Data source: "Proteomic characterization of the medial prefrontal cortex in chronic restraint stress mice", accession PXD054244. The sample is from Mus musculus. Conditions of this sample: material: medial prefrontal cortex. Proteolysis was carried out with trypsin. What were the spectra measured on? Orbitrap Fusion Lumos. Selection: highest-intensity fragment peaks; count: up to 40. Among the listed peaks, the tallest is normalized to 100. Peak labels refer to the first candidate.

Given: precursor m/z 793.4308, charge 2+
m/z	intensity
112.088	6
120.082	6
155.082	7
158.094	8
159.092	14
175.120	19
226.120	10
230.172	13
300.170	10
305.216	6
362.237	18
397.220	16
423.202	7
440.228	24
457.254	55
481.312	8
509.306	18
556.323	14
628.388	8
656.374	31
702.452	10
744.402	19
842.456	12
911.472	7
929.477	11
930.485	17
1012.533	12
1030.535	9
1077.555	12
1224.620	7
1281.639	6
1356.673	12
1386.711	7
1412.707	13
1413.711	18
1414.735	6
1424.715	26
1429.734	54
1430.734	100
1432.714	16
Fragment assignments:
imm(R-17): 112.088
imm(F): 120.082
int. PG: 155.082
y1-17: 158.094
imm(W): 159.092
y1: 175.120
int. PGA: 226.120
tag ion: 305.216
b1: 362.237
y5-17: 440.228
y5: 457.254
a2: 481.312
b2: 509.306
y6: 556.323
b3: 656.374
y8: 744.402
b4: 842.456
b5-18: 911.472
y9: 930.485
b6-18: 1012.533
b6: 1030.535
y10: 1077.555
y11: 1224.620
Proposed sequence: (tmtpro)-GFFWSTVPGAGR (confidence 99%)
Calculated mass: 1584.8374 Da | Intensity explained: 50% | Cleavages seen: 7 of 11 | Source protein: Protein HID1 (Hid1, Q8R1F6) | Species: Mus musculus | Observed mass: 1584.847 Da | Residues the ladder does not order: S5-T6, P8-G11